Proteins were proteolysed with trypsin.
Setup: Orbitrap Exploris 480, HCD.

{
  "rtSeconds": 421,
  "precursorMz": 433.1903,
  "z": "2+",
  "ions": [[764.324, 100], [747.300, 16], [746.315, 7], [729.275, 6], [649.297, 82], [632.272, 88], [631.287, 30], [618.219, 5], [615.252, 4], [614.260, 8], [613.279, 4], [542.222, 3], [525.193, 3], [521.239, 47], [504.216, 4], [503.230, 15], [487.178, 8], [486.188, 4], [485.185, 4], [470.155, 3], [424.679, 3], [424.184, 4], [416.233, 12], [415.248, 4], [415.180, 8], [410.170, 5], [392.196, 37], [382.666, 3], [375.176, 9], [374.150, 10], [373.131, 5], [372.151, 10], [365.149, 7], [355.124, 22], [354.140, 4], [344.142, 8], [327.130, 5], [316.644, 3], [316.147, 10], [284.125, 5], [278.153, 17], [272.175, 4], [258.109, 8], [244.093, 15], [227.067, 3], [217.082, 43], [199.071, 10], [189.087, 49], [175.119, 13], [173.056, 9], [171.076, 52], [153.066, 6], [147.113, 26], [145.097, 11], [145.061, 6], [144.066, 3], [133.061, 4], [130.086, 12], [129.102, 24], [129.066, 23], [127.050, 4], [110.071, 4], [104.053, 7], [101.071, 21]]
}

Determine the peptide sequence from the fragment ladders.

Given a precursor m/z of 433.1903 and a charge of 2+, the neutral mass equals 864.366 Da.

y series, read from the C-terminus, beginning at water plus a proton (19.018):
y1 147.113: +128.095 = K
y2 278.153: +131.040 = M
y3 392.196: +114.043 = N
y4 521.239: +129.043 = E
y5 649.297: +128.058 = Q
y6 764.324: +115.027 = D
MH+ minus the last y ion: 101.05 = T

The spectrum is assigned to TDQENMK, calculated mass 864.365 Da.

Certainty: 99%
Peak labels: 101.071 imm Q, 104.053 imm M, 129.102 y1-H2O, 130.086 y1-NH3, 147.113 y1, 189.087 a2, 199.071 b2-H2O, 217.082 b2, 244.093 internal DQ, 258.109 internal QE, 278.153 y2, 316.147 y5-H2O++, 327.130 b3-H2O, 354.140 internal QEN-H2O, 372.151 internal QEN, 374.150 y6-NH3++, 382.666 y6++, 392.196 y3, 424.184 precursor-H2O++, 424.679 precursor-NH3++, 487.178 internal DQEN, 503.230 y4-H2O, 504.216 y4-NH3, 521.239 y4, 631.287 y5-H2O, 632.272 y5-NH3, 649.297 y5, 746.315 y6-H2O, 747.300 y6-NH3, 764.324 y6